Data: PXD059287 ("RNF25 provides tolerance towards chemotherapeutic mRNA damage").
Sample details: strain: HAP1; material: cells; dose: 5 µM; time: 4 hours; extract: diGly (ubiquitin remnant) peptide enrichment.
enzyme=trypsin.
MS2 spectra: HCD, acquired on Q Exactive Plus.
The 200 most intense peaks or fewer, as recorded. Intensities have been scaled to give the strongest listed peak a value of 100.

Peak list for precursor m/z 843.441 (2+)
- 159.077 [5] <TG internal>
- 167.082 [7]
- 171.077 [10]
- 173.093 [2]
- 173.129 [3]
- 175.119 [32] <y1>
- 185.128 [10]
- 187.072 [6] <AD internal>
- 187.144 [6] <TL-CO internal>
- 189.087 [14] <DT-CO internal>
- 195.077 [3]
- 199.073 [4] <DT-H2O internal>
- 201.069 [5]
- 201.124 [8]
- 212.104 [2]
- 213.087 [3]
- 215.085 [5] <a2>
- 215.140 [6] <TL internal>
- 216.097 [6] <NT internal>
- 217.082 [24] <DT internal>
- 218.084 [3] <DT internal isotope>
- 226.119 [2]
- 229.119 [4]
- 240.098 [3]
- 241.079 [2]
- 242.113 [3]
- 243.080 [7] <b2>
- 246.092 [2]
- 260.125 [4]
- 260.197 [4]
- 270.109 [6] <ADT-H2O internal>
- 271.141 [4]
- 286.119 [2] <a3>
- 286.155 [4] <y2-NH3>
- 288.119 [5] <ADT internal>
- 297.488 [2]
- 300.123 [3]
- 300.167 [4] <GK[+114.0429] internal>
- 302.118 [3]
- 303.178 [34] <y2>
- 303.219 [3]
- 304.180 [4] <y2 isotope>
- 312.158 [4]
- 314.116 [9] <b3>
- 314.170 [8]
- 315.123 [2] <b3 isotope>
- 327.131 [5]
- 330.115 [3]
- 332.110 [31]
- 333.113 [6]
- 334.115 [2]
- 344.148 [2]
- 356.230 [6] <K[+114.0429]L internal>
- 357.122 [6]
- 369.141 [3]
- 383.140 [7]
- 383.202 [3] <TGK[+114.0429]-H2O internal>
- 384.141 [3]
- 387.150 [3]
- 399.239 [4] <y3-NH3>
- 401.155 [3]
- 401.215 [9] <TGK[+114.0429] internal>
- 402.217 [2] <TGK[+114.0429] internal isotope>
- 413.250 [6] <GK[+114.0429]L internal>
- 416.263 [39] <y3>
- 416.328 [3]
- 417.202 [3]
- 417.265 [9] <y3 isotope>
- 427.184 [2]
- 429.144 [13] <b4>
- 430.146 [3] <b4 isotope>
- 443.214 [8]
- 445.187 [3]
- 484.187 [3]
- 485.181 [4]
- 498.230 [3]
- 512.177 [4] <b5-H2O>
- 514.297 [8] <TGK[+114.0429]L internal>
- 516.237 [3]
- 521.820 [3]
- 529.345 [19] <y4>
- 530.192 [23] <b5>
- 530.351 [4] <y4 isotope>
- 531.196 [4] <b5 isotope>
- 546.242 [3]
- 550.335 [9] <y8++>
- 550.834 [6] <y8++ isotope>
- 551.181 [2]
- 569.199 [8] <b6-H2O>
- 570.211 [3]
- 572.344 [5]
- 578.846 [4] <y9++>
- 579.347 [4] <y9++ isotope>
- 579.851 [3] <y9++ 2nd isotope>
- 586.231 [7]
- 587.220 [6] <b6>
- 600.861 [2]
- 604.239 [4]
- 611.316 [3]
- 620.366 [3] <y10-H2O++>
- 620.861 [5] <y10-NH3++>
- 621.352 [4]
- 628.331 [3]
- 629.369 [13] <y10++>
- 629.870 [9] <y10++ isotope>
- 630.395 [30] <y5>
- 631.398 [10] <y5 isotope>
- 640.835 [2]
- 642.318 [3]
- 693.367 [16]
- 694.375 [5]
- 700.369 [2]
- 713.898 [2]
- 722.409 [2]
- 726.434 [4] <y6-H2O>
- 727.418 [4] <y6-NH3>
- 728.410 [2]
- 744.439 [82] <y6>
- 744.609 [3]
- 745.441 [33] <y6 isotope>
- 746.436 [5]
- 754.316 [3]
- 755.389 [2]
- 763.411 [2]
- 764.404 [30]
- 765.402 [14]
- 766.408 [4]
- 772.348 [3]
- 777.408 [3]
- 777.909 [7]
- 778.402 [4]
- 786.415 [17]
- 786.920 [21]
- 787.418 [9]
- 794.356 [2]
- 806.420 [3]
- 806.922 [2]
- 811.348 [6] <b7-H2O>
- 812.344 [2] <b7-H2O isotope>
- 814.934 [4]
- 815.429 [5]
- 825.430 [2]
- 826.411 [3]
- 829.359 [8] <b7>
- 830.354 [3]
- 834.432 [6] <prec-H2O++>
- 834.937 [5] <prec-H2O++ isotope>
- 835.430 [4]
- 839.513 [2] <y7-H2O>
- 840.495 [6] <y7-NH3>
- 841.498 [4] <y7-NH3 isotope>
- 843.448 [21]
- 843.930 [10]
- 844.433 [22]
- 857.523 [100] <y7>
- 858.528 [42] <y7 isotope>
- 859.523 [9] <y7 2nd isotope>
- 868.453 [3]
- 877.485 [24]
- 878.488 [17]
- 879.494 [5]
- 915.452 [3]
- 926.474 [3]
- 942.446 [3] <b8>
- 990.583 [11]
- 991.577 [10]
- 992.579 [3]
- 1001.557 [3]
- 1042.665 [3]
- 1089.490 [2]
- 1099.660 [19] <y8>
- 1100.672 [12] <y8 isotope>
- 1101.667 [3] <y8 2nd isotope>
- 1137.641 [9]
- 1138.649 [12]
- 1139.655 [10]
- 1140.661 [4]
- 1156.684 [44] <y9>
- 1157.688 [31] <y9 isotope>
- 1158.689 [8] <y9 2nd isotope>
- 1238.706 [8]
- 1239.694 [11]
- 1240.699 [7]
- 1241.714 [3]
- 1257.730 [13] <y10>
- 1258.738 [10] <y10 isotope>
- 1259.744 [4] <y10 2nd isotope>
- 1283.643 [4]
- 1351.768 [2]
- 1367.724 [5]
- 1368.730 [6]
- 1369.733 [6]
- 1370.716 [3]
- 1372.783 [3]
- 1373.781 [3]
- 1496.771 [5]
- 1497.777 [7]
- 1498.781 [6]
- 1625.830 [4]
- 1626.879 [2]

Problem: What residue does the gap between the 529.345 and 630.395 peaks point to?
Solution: Taking the difference yields 101.050, in agreement with threonine (T), residue mass 101.048.

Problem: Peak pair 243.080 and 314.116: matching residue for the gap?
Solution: Spacing 71.036 -> alanine (A), residue mass 71.037.

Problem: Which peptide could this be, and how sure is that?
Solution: [-17.0265]-QMADTGK[+114.0429]LNTLLQR
Est. probability: 99%